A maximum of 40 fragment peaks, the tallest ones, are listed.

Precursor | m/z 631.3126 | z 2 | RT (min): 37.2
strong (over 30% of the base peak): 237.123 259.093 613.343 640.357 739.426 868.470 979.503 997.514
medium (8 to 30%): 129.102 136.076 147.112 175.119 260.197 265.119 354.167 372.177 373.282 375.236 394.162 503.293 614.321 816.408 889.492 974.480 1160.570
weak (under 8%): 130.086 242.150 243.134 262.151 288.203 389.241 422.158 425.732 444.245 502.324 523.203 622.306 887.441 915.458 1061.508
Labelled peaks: y1 (175.119), y2 (262.151), y3 (375.236), y4 (503.293), y5 (640.357), y6 (739.426), y7 (868.470), y8 (997.514), y9 (1160.570), b2 (265.119), b3 (394.162), b4 (523.203), y7-H2O^2 (425.732), y8-H2O (979.503), a2 (237.123), precursor-H2O^2 (622.306), internal QI (242.150), internal EE (259.093), internal YEE (422.158), imm Y (136.076)
Candidate sequences: {"TYEEVHQISR": 0.99}
Chemical formula: C54H84N16O19
Precursor error: +0.6 ppm
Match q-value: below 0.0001
Neutral mass: 1260.611 Da
Stretches of unproven order: none

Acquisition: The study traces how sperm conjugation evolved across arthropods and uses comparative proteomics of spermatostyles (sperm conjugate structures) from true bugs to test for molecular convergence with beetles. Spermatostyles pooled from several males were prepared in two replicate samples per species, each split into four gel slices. The digestion used trypsin. Instrument | Orbitrap Fusion Lumos.